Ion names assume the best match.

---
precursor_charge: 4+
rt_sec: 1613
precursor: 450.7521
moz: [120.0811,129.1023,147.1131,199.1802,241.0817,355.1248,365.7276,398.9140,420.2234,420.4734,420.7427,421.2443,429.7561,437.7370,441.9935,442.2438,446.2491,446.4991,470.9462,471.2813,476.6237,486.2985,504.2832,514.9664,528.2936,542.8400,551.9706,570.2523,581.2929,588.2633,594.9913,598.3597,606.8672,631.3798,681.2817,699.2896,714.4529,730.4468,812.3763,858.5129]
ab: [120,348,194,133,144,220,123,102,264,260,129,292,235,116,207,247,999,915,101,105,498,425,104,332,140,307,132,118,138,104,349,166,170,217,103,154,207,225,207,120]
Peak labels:
m/z 147.1131: y1
m/z 631.3798: y5
m/z 730.4468: y6
m/z 365.7276: y6^2
m/z 858.5129: y7
m/z 429.7561: y7^2
m/z 486.2985: y8^2
m/z 542.8400: y9^2
m/z 606.8672: y10^2
m/z 476.6237: y12^3
m/z 514.9664: y13^3
m/z 588.2633: b5
m/z 551.9706: b14^3
m/z 129.1023: y1-H2O
m/z 421.2443: y7-NH3^2
m/z 598.3597: y10-NH3^2
m/z 241.0817: b2-NH3
m/z 355.1248: b3-H2O
m/z 570.2523: b5-H2O
m/z 699.2896: b6-NH3
m/z 812.3763: b7-NH3
m/z 446.2491: precursor-H2O^4
m/z 446.4991: precursor-NH3^4
Proposed sequence: QEDSKQLLQVNKLEK, confident, 99%
Mods: none
Formula: C77H134N22O27
Theoretical neutral mass: 1798.9789 Da
Cleavages seen: 9 of 14
Measured neutral mass: 1798.979 Da
Order not fixed by the main ion series: Q1-E2, S4-K5, N11-E14

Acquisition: Sample conditions: run type: standard. Fragmentation mode: HCD. These are synthetic peptides, not a digest.